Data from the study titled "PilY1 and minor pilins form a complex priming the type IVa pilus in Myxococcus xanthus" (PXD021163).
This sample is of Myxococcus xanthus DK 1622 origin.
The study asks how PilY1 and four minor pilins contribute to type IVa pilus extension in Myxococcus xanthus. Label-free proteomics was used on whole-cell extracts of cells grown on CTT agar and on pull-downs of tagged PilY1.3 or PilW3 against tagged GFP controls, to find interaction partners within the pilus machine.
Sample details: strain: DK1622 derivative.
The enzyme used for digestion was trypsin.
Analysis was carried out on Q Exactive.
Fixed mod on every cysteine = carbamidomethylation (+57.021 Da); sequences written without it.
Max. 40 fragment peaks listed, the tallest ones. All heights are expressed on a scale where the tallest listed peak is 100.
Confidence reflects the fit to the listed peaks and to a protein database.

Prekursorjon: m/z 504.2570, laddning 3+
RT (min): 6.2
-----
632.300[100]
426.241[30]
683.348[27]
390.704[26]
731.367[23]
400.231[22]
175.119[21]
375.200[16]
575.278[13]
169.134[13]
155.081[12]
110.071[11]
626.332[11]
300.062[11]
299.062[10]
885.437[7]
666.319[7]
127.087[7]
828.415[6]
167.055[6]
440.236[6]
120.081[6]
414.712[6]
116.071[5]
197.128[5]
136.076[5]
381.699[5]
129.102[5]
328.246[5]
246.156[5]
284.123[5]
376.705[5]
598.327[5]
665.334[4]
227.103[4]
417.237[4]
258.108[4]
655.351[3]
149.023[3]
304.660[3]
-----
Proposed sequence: KRDPEGPVGAEAER
Confidence in the match: confident, 99%
Not ruled out: n/a
PTMs: none
Precursor mass error: -2.9 ppm
Share of listed intensity explained: 76%
Backbone bonds with an ion: 8 of 13
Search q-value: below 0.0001
Species: Myxococcus xanthus
Observed mass: 1509.749 Da
Residues the ladder does not order: K1-D3, P4-E5, A10-E11, A12-E13
What each peak is:
| m/z | ion |
|---|---|
| 632.30 | y6 |
| 683.35 | b6 |
| 390.70 | b7(2+) |
| 731.37 | y7 |
| 400.23 | b3 |
| 175.12 | y1 |
| 375.20 | y3 |
| 575.28 | y5 |
| 169.13 | internal PV-CO |
| 155.08 | internal GP |
| 626.33 | b5 |
| 885.44 | y9 |
| 666.32 | b6-NH3 |
| 127.09 | internal GP-CO |
| 828.42 | y8 |
| 440.24 | b8(2+) |
| 414.71 | y8(2+) |
| 197.13 | internal PV |
| 381.70 | b7-H2O(2+) |
| 284.12 | internal PEG |
| 598.33 | a5 |
| 665.33 | b6-H2O |
| 227.10 | internal PE |
| 258.11 | internal GAE |
| 655.35 | a6 |
| 304.66 | b5-H2O(2+) |